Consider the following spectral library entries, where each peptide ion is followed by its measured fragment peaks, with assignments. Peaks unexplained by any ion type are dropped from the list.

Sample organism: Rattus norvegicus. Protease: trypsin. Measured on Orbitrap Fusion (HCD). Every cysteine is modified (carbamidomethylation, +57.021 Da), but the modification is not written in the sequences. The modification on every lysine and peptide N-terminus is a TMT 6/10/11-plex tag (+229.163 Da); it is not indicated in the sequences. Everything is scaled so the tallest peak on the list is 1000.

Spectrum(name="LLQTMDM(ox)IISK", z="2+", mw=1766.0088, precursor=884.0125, mz=np.array([230.170,315.259,343.254,376.276,428.340,456.339,463.308,576.392,584.398,685.446,772.516,852.013,931.513,1014.551,1127.630]), rel_int=np.array([1000,87,259,361,56,173,135,75,133,63,85,161,274,114,83]), label=["intact tag","a1","b1","y1","a2","b2","y2","y3","b3","b4","y5-CH4SO","prec-CH4SO^2+","b6","b7-CH4SO","b8-CH4SO"])
Probability correct: 98%

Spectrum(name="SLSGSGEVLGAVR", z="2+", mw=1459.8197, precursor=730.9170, mz=np.array([158.092,171.113,175.119,187.071,230.170,242.150,257.161,286.140,289.207,317.202,385.219,402.246,402.292,430.286,515.330,517.319,574.341,614.399,633.378,661.372,718.394,819.442,847.436,918.510,944.515,946.505,1031.547,1116.609,1144.631]), rel_int=np.array([125,91,548,74,1000,76,185,77,253,435,97,91,137,160,81,120,116,163,75,162,273,268,764,78,78,319,195,90,121]), label=["y1-NH3","LG internal","y1","GE internal","intact tag","LGA internal","y2-NH3","GEV internal","a1","b1","y4-NH3","y4","a2","b2","y5","b3","b4","y6","a5","b5","b6","a7","b7","a8","y10","b8","y11","b10","y12"])
Probability correct: 99%

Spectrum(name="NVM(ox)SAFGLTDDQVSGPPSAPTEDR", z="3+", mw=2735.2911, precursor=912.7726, mz=np.array([120.081,175.119,217.082,230.170,290.146,332.109,344.214,353.182,415.287,443.177,443.282,526.320,590.319,600.263,613.352,617.289,659.339,677.350,684.389,688.326,720.392,748.387,775.359,831.457,872.411,888.478,895.456,952.476,969.464,1026.485,1065.562,1113.517]), rel_int=np.array([410,945,275,764,561,307,557,193,588,210,710,343,394,335,459,1000,187,515,571,354,209,717,353,373,679,620,516,944,573,432,199,985]), label=["imm(F)","y1","TD internal","intact tag","y2","TDD internal","b1","PPSA internal","a2","PTED internal","b2","b3-CH4SO","b3","y5-NH3","b4-CH4SO","y5","b4-H2O","b4","b5-CH4SO","y6","a5","b5","y7","b6-CH4SO","y8","b7-CH4SO","b6","b7","y9","y10","b8","y11"])
Probability correct: 99%

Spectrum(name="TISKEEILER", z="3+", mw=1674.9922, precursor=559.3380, mz=np.array([175.119,230.170,331.218,444.302,509.321,530.329,573.842,630.384,686.925,687.424]), rel_int=np.array([319,1000,63,167,99,68,400,156,72,89]), label=["y1","intact tag","b1","b2","b5^2+","y4","b6^2+","b7^2+","b8^2+","ISKE internal"])
Probability correct: 99%

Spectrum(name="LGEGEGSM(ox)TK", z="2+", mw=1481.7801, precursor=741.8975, mz=np.array([230.170,315.259,343.255,376.276,400.276,460.297,477.324,501.324,529.319,560.361,586.341,647.393,687.388,704.415,709.899,715.383,772.405,831.442,833.458,859.437,890.479,942.474,1076.543]), rel_int=np.array([619,160,152,295,78,43,110,103,167,83,63,46,136,123,1000,124,65,125,31,99,114,47,176]), label=["intact tag","a1","b1","y1","b2","y2-NH3","y2","a3","b3","y3-CH4SO","b4","y4-CH4SO","a5","y5-CH4SO","prec-CH4SO^2+","b5","b6","a7","y6-CH4SO","b7","y7-CH4SO","b8-CH4SO","y9-CH4SO"])
Probability correct: 99%